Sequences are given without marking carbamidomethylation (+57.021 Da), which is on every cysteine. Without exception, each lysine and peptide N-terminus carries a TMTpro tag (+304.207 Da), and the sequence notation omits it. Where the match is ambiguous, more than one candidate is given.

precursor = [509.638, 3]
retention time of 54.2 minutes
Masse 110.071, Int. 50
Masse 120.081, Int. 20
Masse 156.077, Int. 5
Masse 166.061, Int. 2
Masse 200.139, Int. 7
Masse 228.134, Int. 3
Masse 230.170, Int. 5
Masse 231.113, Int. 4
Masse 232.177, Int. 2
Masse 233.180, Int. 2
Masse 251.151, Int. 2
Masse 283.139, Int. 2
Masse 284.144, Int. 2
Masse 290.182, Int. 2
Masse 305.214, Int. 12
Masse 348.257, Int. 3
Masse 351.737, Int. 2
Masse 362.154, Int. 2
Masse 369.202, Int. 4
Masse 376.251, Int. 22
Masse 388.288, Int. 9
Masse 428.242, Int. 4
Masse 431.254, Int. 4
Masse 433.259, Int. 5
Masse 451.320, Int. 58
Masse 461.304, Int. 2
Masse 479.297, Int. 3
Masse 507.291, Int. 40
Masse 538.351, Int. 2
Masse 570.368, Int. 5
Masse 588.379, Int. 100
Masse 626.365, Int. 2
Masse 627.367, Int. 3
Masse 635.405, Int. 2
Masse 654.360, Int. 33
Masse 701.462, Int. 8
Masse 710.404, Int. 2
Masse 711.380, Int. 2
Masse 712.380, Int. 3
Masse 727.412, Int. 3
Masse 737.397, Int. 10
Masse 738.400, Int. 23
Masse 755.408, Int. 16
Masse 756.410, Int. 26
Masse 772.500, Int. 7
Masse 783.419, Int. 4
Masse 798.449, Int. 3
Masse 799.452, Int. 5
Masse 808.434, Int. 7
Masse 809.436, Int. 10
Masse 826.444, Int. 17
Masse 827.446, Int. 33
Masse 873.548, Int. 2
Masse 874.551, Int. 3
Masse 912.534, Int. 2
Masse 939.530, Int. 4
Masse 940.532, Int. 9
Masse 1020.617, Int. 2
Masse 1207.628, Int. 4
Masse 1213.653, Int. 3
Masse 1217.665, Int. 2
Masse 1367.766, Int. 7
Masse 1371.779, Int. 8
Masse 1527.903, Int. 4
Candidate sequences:
- AMFTAIHK [0.99]
Modifications: only the fixed ones
Chemical formula: C58[13C]14H117N13[15N]4O16S
Calculated mass: 1525.8936 Da
Share of listed intensity explained: 66%
From protein: GMP reductase 1 (Gmpr, Q9Z244)
Organism: Rattus norvegicus
Measured neutral mass: 1525.892 Da
Specificity: one end was not made by the enzyme
Stretches of unproven order: none
Identified fragments: 110.071 [immonium H]; 120.081 [immonium F]; 251.151 [internal IH]; 305.214 [tag ion]; 348.257 [a1]; 376.251 [b1]; 451.320 [y1]; 479.297 [a2]; 507.291 [b2]; 570.368 [y2-H2O]; 588.379 [y2]; 626.365 [a3]; 654.360 [b3]; 701.462 [y3]; 727.412 [a4]; 737.397 [b4-H2O]; 755.408 [b4]; 772.500 [y4]; 798.449 [a5]; 808.434 [b5-H2O]; 826.444 [b5]; 873.548 [y5]; 939.530 [b6]; 1020.617 [y6]

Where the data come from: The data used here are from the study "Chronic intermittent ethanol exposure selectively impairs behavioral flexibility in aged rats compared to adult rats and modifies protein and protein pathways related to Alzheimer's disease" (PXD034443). Species sampled: Rattus norvegicus. Protease: trypsin. Note that the instrument was Q Exactive HF.